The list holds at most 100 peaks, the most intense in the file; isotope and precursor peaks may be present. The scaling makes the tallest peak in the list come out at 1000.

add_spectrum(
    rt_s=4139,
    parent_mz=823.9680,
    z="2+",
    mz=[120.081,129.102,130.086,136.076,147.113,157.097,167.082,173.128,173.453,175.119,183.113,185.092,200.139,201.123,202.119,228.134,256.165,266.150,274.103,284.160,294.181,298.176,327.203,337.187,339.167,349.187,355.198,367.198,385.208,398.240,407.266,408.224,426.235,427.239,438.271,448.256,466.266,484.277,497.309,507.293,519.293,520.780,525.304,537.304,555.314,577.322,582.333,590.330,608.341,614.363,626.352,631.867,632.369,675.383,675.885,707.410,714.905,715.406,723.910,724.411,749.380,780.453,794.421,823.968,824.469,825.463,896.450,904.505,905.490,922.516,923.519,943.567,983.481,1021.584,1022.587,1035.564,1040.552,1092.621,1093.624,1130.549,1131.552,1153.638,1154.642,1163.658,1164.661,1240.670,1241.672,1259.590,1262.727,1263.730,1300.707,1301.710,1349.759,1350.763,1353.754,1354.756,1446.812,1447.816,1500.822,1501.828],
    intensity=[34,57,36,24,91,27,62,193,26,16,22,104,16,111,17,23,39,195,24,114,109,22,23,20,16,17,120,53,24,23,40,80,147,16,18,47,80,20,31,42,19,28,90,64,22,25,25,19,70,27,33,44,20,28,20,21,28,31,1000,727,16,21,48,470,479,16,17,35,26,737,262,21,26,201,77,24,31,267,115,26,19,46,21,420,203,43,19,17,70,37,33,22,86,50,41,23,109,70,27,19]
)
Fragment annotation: 147.113 y1 +K, 294.181 y2 +F, 407.266 y3 +I, 922.516 y7, 1021.584 y8 +V, 1092.621 y9 +A, 1163.658 y10 +A, 582.333 y10^2, 1262.727 y11 +V, 631.867 y11^2, 1349.759 y12 +S, 675.383 y12^2, 1446.812 y13 +P, 723.910 y13^2, 780.453 y14^2 +L, 201.123 b2 +SL, 298.176 b3 +P, 385.208 b4 +S, 484.277 b5 +V, 555.314 b6 +A, 626.352 b7 +A, 1240.670 b12, 1353.754 b13 +I, 1500.822 b14 +F, 129.102 y1-H2O, 130.086 y1-NH3, 904.505 y7-H2O, 905.490 y7-NH3, 714.905 y13-H2O^2, 183.113 b2-H2O, 367.198 b4-H2O, 466.266 b5-H2O, 537.304 b6-H2O, 608.341 b7-H2O, 707.410 b8-H2O, 173.128 a2, 823.968 precursor^2, 157.097 PS-CO internal, 167.082 PS-H2O internal, 185.092 PS internal, 266.150 PSV-H2O internal, 284.160 PSV internal, 355.198 PSVA internal, 426.235 PSVAA internal, 525.304 PSVAAV internal, 120.081 imm F, 427.239 PSVAA internal isotope, 632.369 y11^2 isotope, 675.885 y12^2 isotope, 715.406 y13-H2O^2 isotope, 724.411 y13^2 isotope, 824.469 precursor^2 isotope, 923.519 y7 isotope, 1022.587 y8 isotope, 1093.624 y9 isotope, 1164.661 y10 isotope, 1241.672 b12 isotope, 1263.730 y11 isotope, 1350.763 y12 isotope, 1354.756 b13 isotope, 1447.816 y13 isotope, 1501.828 b14 isotope
Top hit: SLPSVAAVPFRDIFK [very high]
Modifications: none
Theoretical neutral mass: 1645.9192 Da
Backbone bonds with an ion: 11 of 14
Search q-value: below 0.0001
Protein match: Oxidoreductase, YkgE/YkgF-like (SMUL_1318, A0AA86ALB8)
Position in protein: 439-453
Species: Sulfurospirillum multivorans
Residues whose order the peaks leave open: P9-D12

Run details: Organisms in this study: Sulfurospirillum multivorans and Sulfurospirillum cavolei NBRC 109482. Cells lysed by bead mill; crude extract run briefly into SDS gel, band excised, reduced, alkylated, trypsin digested, ZipTip desalted; nano-LC C18 90 min gradient, Orbitrap Fusion DDA with HCD. The sample: material: cells; extract: crude extract, short SDS gel cleanup. Digested with trypsin. Peptides were fragmented with HCD and the spectra were recorded on Orbitrap Fusion.